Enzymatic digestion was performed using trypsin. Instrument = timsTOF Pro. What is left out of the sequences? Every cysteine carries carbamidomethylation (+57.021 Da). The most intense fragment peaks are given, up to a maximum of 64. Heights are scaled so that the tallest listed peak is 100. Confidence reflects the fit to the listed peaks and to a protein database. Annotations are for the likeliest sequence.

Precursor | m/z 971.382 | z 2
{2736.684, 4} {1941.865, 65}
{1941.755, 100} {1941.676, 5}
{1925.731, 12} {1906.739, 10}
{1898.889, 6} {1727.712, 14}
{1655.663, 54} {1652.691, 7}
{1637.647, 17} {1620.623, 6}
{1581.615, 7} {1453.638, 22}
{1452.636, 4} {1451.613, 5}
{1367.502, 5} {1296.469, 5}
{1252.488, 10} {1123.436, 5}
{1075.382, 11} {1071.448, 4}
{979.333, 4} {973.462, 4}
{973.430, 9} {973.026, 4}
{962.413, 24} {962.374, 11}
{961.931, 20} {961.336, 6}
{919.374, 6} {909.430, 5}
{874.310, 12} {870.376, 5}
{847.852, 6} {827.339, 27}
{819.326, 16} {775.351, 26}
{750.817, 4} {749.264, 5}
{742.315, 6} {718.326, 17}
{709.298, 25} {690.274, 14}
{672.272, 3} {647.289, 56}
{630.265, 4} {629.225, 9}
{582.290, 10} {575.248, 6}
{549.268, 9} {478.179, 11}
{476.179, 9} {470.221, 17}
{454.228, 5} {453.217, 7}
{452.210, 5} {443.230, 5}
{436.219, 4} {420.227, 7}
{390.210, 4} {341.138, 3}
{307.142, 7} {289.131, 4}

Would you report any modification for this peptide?
No, none.

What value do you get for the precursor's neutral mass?
1940.749 Da = 2 × (m/z − 1.00728).

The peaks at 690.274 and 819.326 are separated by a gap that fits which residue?
Gap 129.052: glutamate (E), residue mass 129.043.

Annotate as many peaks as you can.
390.210 y3, 647.289 y5, 718.326 y6, 775.351 y7, 1123.436 y10, 1252.488 y11, 1367.502 y12, 1581.615 y14, 847.852 y15++, 476.179 b4, 575.248 b5, 690.274 b6, 819.326 b7, 979.333 b8, 630.265 y5-NH3, 672.272 b6-H2O, 961.336 b8-H2O, 962.374 precursor-H2O++, 1941.755 precursor

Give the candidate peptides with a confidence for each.
- SCIDVDECGMGAPCSQR [99%]

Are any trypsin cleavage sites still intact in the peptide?
None were missed.

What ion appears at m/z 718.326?
Assignment for m/z 718.326: y6, i.e. the last 6 residues (APCSQR), charge 1+.

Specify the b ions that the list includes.
b4, b5, b6, b7 and b8.

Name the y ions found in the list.
y3, y5, y6, y7, y10, y11, y12, y14 and y15.